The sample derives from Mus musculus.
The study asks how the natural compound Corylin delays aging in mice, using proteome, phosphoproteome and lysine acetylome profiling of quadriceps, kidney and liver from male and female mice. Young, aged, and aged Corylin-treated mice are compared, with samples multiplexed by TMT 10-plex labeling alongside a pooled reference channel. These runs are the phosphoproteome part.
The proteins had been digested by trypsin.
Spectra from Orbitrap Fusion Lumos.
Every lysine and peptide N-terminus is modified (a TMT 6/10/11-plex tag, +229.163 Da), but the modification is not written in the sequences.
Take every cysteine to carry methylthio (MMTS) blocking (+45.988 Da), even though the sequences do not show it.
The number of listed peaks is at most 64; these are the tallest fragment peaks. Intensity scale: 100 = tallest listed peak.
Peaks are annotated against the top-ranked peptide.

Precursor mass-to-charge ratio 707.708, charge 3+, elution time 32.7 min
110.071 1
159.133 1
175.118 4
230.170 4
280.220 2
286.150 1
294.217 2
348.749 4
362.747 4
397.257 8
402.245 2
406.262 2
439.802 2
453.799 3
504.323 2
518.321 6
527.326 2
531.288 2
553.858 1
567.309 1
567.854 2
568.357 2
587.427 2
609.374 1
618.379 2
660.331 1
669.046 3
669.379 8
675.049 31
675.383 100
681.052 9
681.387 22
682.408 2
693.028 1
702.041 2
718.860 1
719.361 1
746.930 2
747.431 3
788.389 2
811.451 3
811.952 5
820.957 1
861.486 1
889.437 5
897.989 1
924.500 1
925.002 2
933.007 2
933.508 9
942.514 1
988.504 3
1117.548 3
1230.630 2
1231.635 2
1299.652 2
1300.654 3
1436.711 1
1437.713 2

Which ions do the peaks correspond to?
Imm-H: 110.071
y1: 175.118
cleaved tag: 230.170
y2-NH3: 286.150
b1++: 294.217
b2++: 362.747
b3-H3PO4++: 397.257
y3: 402.245
b4-H3PO4++: 453.799
b5-H3PO4++: 518.321
y4: 531.288
b5++: 567.309
b6-H3PO4++: 567.854
b6-H3PO4++ 13C: 568.357
b1: 587.427
b7-H3PO4++: 618.379
y5: 660.331
p-H3PO4+++: 675.049
b8-H3PO4++: 682.408
y12-H3PO4++: 718.860
y12-H3PO4++ 13C: 719.361
b9-H3PO4++: 746.930
b9-H3PO4++ 13C: 747.431
y6: 788.389
b10-H3PO4++: 811.451
b10-H3PO4++ 13C: 811.952
y7: 889.437
y8: 988.504
y9: 1117.548
y10: 1230.630
y10 13C: 1231.635
y11-H3PO4: 1299.652
y11-H3PO4 13C: 1300.654
y12-H3PO4: 1436.711

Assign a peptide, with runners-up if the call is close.
KHS[+79.9663]LEVTQEEVQR (near certain)

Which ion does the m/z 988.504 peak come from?
Peak m/z 988.504 -> y8: the last 8 residues (VTQEEVQR), charge 1+.

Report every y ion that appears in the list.
y1, y3, y4, y5, y6, y7, y8, y9 and y10.

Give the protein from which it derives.
Microtubule-associated serine/threonine-protein kinase 4 (Mast4, Q811L6), residues 1463 to 1475.